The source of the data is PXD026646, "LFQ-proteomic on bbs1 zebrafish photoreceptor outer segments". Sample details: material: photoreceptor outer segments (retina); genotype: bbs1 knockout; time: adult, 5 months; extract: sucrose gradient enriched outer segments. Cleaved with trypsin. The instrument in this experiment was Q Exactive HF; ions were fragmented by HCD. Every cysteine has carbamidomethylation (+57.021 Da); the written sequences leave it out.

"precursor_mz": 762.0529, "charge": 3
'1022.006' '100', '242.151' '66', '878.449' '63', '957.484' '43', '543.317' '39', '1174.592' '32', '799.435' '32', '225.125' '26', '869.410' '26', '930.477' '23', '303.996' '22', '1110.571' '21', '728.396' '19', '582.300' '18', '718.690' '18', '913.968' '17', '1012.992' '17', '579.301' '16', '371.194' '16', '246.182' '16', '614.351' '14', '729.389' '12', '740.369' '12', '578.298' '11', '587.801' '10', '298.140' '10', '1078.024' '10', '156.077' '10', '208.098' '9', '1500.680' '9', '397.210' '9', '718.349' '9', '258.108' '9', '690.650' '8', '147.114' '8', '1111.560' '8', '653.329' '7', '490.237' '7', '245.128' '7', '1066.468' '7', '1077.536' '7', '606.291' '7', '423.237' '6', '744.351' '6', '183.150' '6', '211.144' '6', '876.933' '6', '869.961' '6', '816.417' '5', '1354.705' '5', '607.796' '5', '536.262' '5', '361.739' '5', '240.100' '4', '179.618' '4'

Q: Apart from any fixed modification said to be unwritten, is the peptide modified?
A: No, nothing to report.

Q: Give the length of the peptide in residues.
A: 21 amino acid residues.

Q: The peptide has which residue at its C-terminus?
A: Lysine, i.e. K.

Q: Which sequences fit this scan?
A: LQESAPNRVDPFMANAPAEVK - confident, 99%

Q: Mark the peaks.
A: 147.114 -> y1; 225.125 -> b2-NH3; 240.100 -> QE-H2O internal; 242.151 -> b2; 245.128 -> PF internal; 246.182 -> y2; 258.108 -> QE internal; 298.140 -> PAE internal; 371.194 -> b3; 397.210 -> PAEV internal; 543.317 -> y5; 582.300 -> PNRVD internal; 587.801 -> y11^2; 614.351 -> y6; 728.396 -> y7; 740.369 -> b7; 799.435 -> y8; 878.449 -> y16^2; 913.968 -> y17^2; 930.477 -> y9; 957.484 -> y18^2; 1012.992 -> y19-H2O^2; 1022.006 -> y19^2; 1077.536 -> y10; 1110.571 -> b10; 1174.592 -> y11

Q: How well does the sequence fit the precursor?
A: The expected m/z is 762.0512, making the error +2.2 ppm.

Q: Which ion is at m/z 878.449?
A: Peak m/z 878.449 -> y16^2: the last 16 residues (PNRVDPFMANAPAEVK), charge 2+.

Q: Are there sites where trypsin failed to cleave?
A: 1, C-terminal to R8.

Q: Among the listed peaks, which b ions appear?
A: b2, b3, b7 and b10.